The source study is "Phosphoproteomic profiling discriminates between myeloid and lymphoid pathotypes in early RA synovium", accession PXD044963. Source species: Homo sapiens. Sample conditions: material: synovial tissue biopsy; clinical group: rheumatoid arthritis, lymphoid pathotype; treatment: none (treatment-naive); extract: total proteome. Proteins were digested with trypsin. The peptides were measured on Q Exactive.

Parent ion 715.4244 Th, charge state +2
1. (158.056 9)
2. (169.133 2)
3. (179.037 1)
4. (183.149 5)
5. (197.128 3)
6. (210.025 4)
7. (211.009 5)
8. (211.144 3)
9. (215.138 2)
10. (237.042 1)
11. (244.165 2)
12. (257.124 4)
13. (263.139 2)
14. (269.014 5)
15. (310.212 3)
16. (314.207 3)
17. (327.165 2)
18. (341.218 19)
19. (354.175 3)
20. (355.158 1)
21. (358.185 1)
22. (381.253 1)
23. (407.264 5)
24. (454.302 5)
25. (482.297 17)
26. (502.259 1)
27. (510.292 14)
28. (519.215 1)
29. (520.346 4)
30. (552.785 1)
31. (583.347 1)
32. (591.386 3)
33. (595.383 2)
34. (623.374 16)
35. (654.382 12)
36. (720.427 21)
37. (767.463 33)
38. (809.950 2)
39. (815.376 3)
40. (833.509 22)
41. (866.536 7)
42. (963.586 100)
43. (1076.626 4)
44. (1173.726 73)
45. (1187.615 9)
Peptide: [+43.0058]-NVPLPVIAELPPK
Est. probability: 0.90
Chemical formula: C67H112N16O18; Calculated mass: 1428.8341 Da; Precursor neutral mass: 1428.834 Da; Stretches of unproven order: P12-K13
Peak annotations:
  158.056 b1+
  169.133 VP-CO internal
  183.149 PL-CO internal
  197.128 VP internal
  211.144 PL internal
  244.165 y2+
  257.124 b2+
  310.212 VPL internal
  341.218 y3+
  354.175 b3+
  407.264 VPLP internal
  454.302 y4+
  482.297 y9++
  510.292 PVIAE internal
  520.346 PLPVI internal
  583.347 y5+
  591.386 PLPVIA internal
  623.374 PVIAEL internal
  654.382 y6+
  767.463 y7+
  866.536 y8+
  963.586 y9+
  1173.726 y11+